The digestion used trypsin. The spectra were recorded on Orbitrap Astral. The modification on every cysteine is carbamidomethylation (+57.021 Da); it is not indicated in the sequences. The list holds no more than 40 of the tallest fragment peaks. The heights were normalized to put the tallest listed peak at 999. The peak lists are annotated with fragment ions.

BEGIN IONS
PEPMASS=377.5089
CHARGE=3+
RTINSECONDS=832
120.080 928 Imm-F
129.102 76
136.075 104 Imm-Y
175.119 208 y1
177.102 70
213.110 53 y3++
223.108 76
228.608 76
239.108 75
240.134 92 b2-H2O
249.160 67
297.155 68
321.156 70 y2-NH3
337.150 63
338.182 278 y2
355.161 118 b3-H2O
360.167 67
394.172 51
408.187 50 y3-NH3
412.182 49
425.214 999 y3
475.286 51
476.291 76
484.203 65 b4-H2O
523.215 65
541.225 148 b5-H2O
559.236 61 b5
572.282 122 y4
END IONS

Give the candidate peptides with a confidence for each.
EKDEGFSYR (prob. 98%)